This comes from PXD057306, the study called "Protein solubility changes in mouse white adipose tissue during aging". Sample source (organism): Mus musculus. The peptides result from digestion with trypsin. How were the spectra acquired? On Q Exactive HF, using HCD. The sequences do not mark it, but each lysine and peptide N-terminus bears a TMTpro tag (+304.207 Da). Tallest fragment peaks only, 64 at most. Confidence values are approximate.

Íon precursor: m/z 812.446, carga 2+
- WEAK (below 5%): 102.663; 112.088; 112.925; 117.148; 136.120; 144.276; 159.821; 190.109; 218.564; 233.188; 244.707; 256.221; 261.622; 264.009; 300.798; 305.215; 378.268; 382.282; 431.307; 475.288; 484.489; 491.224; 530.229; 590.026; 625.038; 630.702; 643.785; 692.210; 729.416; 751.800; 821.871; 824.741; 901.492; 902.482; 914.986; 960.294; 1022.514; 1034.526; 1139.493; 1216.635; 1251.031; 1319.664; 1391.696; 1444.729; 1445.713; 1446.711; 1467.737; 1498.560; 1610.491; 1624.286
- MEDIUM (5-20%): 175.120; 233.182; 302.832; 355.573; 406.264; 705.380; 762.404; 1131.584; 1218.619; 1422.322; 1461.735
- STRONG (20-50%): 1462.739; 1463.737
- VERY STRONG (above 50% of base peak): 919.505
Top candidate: TSPDGPYQVSLR (very high, 99%)
Explained intensity: 48%
Bonds covered: 7 of 11
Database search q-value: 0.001
Precursor neutral mass: 1622.877 Da
Residues whose order the peaks leave open: P6-Y7, Q8-L11
Peak annotations:
mz,ion
112.088,R-NH3 immonium
175.120,y1
305.215,intact tag
378.268,a1
406.264,b1
475.288,b2-H2O
530.229,int PDGPY
705.380,b4
762.404,b5
901.492,y8-H2O
902.482,y8-NH3
919.505,y8
1022.514,b7
1034.526,y9
1131.584,y10
1218.619,y11